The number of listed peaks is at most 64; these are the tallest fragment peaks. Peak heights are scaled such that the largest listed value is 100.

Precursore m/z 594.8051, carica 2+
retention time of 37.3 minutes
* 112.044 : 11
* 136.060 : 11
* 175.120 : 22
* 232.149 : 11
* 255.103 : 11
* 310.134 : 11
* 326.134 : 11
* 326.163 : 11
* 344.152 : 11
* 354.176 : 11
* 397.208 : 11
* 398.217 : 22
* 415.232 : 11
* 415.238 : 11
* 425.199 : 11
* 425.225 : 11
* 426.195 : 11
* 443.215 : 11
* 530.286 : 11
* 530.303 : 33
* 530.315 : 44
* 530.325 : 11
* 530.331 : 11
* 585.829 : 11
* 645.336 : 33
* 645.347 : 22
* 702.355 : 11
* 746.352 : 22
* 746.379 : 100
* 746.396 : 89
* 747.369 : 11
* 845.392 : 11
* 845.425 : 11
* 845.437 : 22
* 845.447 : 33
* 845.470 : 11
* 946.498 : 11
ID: AGNTVTDGGAVAR
Certainty: near certain
Not ruled out: n/a
Formula: C47H81N17O19 | Monoisotopic mass: 1187.5895 Da | Explained intensity: 35% | Backbone bonds with an ion: 6 of 12 | Species: Chlamydomonas reinhardtii | Neutral mass: 1187.596 Da | Residues the ladder does not order: A1-N3, G8-A12
Peak assignments:
ion	m/z
y1	175.120
b4	344.152
b5-NH3	426.195
y6	530.303
y7	645.336
y8	746.379
y9	845.447
y10	946.498

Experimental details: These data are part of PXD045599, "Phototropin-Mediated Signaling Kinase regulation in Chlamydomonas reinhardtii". Taxonomy: Chlamydomonas reinhardtii. The protein sample was treated with trypsin for digestion. MS/MS acquired on TripleTOF 5600.